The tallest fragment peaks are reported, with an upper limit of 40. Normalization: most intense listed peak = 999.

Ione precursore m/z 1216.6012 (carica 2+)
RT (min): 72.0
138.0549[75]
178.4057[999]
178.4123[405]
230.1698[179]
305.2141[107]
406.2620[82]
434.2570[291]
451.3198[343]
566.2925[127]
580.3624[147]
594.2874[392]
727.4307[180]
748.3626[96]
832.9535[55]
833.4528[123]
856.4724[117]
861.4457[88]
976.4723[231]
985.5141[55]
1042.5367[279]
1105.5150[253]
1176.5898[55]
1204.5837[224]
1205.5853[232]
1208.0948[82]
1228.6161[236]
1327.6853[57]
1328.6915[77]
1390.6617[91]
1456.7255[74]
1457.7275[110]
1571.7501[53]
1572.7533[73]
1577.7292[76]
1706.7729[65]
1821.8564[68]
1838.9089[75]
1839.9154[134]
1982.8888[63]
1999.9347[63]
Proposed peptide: (tmtpro)-EC(cam)PGLDEVWGEEFEK(tmtpro)
Confidence: 99%
Other candidates: none found
Elemental formula: C96[13C]14H164N20[15N]4O35S
Precursor mass error: +0.6 ppm
Explained intensity: 69%
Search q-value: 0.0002
Source protein: Ribonucleoside-diphosphate reductase large subunit (RRM1, P23921)
Fragment assignments: 305.2141 whole tag; 406.2620 a(1)+; 434.2570 b(1)+; 451.3198 y(1)+; 566.2925 a(2)+; 580.3624 y(2)+; 594.2874 b(2)+; 727.4307 y(3)+; 748.3626 b(4)+; 833.4528 a(5)+; 856.4724 y(4)+; 861.4457 b(5)+; 976.4723 b(6)+; 985.5141 y(5)+; 1042.5367 y(6)+; 1105.5150 b(7)+; 1176.5898 a(8)+; 1204.5837 b(8)+; 1205.5853 b(8)+ M+1; 1208.0948 precursor-NH3++; 1228.6161 y(7)+; 1327.6853 y(8)+; 1328.6915 y(8)+ M+1; 1390.6617 b(9)+; 1456.7255 y(9)+; 1457.7275 y(9)+ M+1; 1571.7501 y(10)+; 1572.7533 y(10)+ M+1; 1838.9089 y(13)+; 1839.9154 y(13)+ M+1

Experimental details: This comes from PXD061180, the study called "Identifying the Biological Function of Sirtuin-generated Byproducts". This one is from Homo sapiens. Recorded for this sample: strain: HCT116; material: cell lysate; extract: soluble fraction after 48-58 °C heat gradient; multiplexed treatments: water control, O-acetyl-ADP-ribose, ADP-ribose, nicotinamide, NAD, AMP (1 mM each). Proteolysis was carried out with trypsin. Instrument used: Orbitrap Fusion Lumos. Fragmentation used: HCD.